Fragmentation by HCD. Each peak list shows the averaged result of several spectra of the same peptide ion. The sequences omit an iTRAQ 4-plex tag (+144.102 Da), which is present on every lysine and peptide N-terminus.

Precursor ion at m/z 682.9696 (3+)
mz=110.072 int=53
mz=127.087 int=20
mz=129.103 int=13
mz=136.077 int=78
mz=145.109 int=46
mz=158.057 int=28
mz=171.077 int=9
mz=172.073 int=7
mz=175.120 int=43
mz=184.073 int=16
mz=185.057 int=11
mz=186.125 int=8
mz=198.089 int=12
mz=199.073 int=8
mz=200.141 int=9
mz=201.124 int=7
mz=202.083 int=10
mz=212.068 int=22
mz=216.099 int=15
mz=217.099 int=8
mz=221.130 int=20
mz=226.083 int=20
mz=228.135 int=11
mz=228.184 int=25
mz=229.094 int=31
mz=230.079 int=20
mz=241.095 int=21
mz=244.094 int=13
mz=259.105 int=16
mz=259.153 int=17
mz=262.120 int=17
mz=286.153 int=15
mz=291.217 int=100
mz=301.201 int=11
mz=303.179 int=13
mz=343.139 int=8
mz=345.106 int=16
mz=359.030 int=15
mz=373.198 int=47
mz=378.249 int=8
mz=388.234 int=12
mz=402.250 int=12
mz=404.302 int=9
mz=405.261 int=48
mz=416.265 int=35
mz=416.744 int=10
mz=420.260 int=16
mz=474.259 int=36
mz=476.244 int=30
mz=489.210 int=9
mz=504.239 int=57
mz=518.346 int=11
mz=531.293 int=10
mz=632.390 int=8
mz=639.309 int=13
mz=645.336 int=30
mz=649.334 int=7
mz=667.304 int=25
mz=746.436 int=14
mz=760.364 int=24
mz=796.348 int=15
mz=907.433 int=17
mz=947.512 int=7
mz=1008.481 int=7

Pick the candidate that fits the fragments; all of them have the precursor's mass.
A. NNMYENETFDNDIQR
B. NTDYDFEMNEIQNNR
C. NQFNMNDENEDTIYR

NNMYENETFDNDIQR, option A. Matching b and y ions: 13 for A, 2 for B and 2 for C.

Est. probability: 0.99
Peak identities: 136.077 [imm(Y)], 145.109 [cleaved tag], 175.120 [y1+], 259.153 [b1+], 286.153 [y2-NH3+], 303.179 [y2+], 345.106 [int. DND], 373.198 [b2+], 416.265 [y3+], 476.244 [a3+], 504.239 [b3+], 531.293 [y4+], 639.309 [a4+], 645.336 [y5+], 667.304 [b4+], 760.364 [y6+], 796.348 [b5+], 907.433 [y7+], 1008.481 [y8+]